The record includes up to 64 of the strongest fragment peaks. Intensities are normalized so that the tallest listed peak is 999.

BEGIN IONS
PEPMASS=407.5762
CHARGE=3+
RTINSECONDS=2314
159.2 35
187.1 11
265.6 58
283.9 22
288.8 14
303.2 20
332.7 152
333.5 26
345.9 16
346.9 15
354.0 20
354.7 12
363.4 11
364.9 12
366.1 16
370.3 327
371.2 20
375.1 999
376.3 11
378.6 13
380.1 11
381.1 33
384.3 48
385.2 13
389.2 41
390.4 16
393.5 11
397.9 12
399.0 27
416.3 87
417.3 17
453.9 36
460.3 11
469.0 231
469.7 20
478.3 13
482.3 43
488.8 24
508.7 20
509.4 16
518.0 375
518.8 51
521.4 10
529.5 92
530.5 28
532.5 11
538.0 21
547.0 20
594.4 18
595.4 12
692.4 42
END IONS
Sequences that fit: {"SVKS[+79.9663]PLLIRK": 0.99}
Precursor error: +1.2 ppm
Share of listed intensity explained: 75%
Precursor neutral mass: 1219.707 Da
Fragment annotation: y3 = 416.3 | y4 = 529.5 | y6^2 = 370.3 | y7^2 = 453.9 | y8^2 = 518.0 | b4 = 482.3 | b6 = 692.4 | b9^2 = 538.0 | y8-H3PO4^2 = 469.0 | b4-H3PO4 = 384.3 | b9-H3PO4^2 = 488.8 | a2 = 159.2 | p-H3PO4^3 = 375.1 | b4-H3PO4 13C = 385.2 | y3 13C = 417.3 | y4 13C = 530.5

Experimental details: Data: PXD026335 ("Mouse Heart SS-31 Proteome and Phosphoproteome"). Sample source (organism): Mus musculus. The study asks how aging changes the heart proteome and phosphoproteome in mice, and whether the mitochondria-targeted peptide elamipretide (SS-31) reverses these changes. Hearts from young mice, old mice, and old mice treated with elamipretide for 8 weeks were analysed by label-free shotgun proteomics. Protease for the digest: trypsin. Fragmented using CID. Low-resolution MS/MS; allow 0.5 m/z on fragment masses.